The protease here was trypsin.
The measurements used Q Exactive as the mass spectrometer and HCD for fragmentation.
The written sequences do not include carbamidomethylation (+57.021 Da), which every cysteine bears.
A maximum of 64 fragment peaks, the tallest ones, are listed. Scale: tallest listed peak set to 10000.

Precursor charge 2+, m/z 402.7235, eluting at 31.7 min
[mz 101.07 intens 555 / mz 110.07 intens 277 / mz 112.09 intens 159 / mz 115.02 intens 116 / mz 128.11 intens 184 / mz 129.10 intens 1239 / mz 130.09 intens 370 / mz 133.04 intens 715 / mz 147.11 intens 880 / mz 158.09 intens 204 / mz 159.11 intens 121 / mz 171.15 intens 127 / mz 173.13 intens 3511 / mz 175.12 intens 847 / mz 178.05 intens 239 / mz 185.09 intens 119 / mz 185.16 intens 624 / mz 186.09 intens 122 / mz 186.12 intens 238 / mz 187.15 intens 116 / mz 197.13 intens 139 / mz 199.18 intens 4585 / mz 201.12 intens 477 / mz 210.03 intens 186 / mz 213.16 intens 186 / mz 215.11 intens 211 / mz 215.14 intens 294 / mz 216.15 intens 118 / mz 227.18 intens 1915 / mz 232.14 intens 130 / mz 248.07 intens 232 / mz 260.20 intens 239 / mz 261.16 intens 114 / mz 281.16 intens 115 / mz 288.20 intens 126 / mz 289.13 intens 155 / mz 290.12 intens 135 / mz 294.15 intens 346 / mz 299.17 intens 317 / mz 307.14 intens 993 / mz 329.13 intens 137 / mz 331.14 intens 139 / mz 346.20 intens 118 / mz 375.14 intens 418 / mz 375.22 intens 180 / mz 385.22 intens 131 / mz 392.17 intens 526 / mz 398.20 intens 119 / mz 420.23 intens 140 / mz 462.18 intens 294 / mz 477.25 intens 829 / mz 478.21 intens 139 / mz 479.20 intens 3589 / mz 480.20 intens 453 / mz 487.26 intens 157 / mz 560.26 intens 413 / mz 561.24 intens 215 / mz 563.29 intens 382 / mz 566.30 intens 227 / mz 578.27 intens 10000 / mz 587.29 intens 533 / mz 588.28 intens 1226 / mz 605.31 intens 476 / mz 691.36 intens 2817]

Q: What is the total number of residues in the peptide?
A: Length: 7 residues.

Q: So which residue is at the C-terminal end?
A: R (arginine).

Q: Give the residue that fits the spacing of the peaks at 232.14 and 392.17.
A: The gap equals 160.03 and corresponds to cysteine (C) with carbamidomethylation, which has a residue mass of 160.03.

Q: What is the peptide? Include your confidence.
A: ILVSCGR 99%

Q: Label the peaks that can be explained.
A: 578.27: y5, 199.18: a2, 479.20: y4, 691.36: y6, 227.18: b2, 175.12: y1, 133.04: imm C(cam), 185.16: LV-CO internal, 392.17: y3, 375.14: y3-NH3, 560.26: y5-H2O, 462.18: y4-NH3, 248.07: SC internal, 561.24: y5-NH3, 215.11: y2-NH3, 158.09: y1-NH3, 213.16: LV internal, 112.09: imm R-NH3, 232.14: y2

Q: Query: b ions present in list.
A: b2.